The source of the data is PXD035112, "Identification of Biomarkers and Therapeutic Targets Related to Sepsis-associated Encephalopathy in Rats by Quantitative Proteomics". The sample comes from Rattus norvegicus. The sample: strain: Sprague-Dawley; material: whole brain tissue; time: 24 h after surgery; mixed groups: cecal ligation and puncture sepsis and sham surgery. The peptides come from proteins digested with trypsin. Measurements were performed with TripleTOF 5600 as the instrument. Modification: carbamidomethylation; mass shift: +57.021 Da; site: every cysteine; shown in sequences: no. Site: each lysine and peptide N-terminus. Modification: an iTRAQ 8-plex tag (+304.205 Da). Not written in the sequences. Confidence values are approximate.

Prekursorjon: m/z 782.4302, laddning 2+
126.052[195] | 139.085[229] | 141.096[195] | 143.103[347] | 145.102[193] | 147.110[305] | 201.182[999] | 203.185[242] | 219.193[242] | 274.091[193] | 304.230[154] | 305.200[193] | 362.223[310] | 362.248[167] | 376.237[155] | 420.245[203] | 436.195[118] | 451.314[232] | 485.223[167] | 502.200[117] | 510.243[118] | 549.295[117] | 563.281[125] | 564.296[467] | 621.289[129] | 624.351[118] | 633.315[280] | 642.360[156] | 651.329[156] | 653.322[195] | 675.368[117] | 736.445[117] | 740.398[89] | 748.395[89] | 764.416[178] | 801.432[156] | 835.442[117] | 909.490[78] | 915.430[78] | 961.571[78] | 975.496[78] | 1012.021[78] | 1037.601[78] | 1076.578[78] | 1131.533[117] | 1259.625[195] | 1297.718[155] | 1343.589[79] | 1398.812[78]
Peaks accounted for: 451.314 y1; 564.296 b3; 651.329 b4; 764.416 b5; 835.442 b6; 549.295 y7-H2O++; 633.315 b4-H2O
ID: GSDSIAYDK
Confidence in the match: almost certain, 99%
Modifications: only the fixed ones | Elemental formula: C54[13C]14H110N16[15N]2O23 | Precursor error: +3.6 ppm | Cleavages seen: 5 of 8 | Taxon: Rattus norvegicus | Measured neutral mass: 1562.846 Da | Residues whose order the peaks leave open: G1-D3, Y7-D8